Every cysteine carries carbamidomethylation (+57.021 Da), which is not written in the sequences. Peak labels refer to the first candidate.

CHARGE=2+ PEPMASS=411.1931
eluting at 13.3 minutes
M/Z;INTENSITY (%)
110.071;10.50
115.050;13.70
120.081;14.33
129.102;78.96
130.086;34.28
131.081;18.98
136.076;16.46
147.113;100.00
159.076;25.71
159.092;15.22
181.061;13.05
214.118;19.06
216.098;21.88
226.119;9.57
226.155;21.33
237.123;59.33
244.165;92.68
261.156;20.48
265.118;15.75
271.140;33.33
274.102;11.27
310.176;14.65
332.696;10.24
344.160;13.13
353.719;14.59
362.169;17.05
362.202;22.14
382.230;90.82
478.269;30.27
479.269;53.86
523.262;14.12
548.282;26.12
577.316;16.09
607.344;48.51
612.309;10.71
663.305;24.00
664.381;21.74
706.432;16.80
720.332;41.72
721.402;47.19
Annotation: 129.102 is y1-H2O, 130.086 is y1-NH3, 131.081 is a2, 147.113 is y1, 159.076 is b2, 159.092 is W immonium, 261.156 is y2, 274.102 is b3, 362.202 is y3, 548.282 is y4, 663.305 is y5, 720.332 is y6
ID: TGDWTNK, confident, 99%
Mods: none
Calculated monoisotopic mass: 820.3715 Da
Precursor error: +0.1 ppm
Bonds covered: 6 of 6
From protein: Large ribosomal subunit protein uL23m (A0A0F7SHD2)
Location: 200-206
Organism: Phaffia rhodozyma
Order taken from the database: none

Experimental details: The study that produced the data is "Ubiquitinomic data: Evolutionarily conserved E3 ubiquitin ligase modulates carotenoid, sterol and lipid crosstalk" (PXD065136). In terms of species, the sample is from Phaffia rhodozyma. Sample conditions: strain: CBS 6938; material: cells; time: 12 h culture; extract: K-ε-GG ubiquitin remnant peptide enrichment. The enzyme used for digestion was trypsin. Instrument and fragmentation method: Q Exactive HF-X, HCD.